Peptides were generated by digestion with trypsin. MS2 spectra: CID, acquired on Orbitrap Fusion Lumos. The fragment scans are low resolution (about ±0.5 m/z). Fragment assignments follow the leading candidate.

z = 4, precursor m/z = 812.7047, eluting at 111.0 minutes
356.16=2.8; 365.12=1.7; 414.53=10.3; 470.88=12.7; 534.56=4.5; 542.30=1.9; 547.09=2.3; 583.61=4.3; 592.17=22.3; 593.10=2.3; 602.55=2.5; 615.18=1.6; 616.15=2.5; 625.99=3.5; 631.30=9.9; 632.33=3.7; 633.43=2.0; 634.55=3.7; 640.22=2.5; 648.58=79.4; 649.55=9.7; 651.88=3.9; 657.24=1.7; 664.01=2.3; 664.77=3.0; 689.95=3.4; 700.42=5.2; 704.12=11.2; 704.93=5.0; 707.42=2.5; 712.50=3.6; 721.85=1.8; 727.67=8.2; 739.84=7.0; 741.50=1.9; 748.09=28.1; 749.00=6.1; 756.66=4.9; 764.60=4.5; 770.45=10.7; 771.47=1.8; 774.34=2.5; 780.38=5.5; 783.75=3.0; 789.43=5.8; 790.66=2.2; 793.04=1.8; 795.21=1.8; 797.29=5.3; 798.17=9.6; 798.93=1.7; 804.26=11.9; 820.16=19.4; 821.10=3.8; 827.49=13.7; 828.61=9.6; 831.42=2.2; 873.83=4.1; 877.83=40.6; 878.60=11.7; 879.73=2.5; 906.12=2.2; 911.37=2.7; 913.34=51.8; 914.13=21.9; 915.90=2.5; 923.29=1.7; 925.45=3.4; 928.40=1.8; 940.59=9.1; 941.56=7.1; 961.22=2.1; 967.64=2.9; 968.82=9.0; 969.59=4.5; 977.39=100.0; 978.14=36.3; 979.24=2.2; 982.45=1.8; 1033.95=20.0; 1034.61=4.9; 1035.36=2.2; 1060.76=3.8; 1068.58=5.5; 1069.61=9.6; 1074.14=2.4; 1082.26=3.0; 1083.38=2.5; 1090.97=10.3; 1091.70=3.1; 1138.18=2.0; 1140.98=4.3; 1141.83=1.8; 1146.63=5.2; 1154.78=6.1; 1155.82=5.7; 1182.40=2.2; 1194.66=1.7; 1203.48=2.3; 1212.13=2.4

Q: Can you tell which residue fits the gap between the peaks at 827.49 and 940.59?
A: Spacing 113.10 -> leucine or isoleucine (L/I), residue mass 113.08.

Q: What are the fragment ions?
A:
| m/z | ion |
|---|---|
| 967.64 | y4 |
| 820.16 | y10++ |
| 877.83 | y11++ +D |
| 913.34 | y12++ +A |
| 977.39 | y13++ +Q |
| 1033.95 | y14++ +I |
| 727.67 | y15+++ +N |
| 770.45 | y16+++ +Q |
| 631.30 | b4 |
| 827.49 | b6 +PV |
| 414.53 | b6++ |
| 940.59 | b7 +L |
| 470.88 | b7++ |
| 648.58 | b10++ +QNI |
| 748.09 | b12++ +QA |
| 1090.97 | y15++ or b18++ |
| 632.33 | b4 isotope |

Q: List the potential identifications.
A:
  (tmt)-ASENPVLQNIQADPTIVC(cam)TSFK(tmt)K(tmt) - 0.99

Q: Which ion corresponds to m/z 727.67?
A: m/z 727.67 is identified as y15+++, representing the last 15 residues (NIQADPTIVCTSFKK), charge 3+.

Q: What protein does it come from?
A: Peptidylprolyl isomerase domain and WD repeat-containing protein 1 (PPWD1, Q96BP3), residues 423 to 445.